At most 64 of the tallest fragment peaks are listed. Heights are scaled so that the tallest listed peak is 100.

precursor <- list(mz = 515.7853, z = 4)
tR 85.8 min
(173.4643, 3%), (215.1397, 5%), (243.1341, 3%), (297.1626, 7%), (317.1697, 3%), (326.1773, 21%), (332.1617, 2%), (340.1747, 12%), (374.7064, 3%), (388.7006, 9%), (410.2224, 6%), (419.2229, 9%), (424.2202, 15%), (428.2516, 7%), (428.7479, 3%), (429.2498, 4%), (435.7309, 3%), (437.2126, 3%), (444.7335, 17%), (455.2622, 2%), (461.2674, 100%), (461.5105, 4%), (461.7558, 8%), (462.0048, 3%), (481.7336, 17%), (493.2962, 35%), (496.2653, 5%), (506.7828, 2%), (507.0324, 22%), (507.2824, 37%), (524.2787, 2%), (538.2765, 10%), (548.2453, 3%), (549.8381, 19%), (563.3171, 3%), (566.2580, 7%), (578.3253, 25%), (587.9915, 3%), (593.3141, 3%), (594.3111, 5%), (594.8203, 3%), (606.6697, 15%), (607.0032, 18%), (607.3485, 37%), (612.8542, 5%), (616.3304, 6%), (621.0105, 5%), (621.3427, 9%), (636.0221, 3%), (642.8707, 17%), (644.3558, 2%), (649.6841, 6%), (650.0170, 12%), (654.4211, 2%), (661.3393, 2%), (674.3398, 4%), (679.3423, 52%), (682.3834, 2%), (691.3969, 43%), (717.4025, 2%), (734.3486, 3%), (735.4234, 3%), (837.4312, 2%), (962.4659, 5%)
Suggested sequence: LEGHELPADLPPHLIPPSK, probability 99%
Chemical formula: C95H150N24O27
Theoretical neutral mass: 2059.1102 Da
Mass error: +0.9 ppm
Explained intensity: 64%
Bonds covered: 11 of 18
Taxon: Mus musculus
Neutral mass: 2059.112 Da
Order not fixed by the main ion series: G3-H4, P11-H13, P16-K19
Fragment matches: 428.2516 -> y4; 654.4211 -> y6; 493.2962 -> y9²⁺; 549.8381 -> y10²⁺; 607.3485 -> y11²⁺; 642.8707 -> y12²⁺; 691.3969 -> y13²⁺; 461.2674 -> y13³⁺; 606.6697 -> y17³⁺; 649.6841 -> y18³⁺; 243.1341 -> b2; 437.2126 -> b4; 566.2580 -> b5; 679.3423 -> b6; 340.1747 -> b6²⁺; 388.7006 -> b7²⁺; 424.2202 -> b8²⁺; 962.4659 -> b9; 481.7336 -> b9²⁺; 538.2765 -> b10²⁺; 548.2453 -> b5-H2O; 215.1397 -> a2; 607.0032 -> y17³⁺ M+1; 650.0170 -> y18³⁺ M+1

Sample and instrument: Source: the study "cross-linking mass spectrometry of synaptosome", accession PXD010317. The sample was taken from Mus musculus. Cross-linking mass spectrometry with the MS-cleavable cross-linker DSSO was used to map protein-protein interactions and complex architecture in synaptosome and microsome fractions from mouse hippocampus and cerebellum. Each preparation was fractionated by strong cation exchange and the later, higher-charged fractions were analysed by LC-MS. Sample details: run type: fraction series; strain: C57BL/6; material: cerebellum; extract: synaptosome fraction; treatment: DSSO cross-linking; fraction: SCX fraction 17. The protease used was trypsin. Measured on LTQ Orbitrap Elite (CID).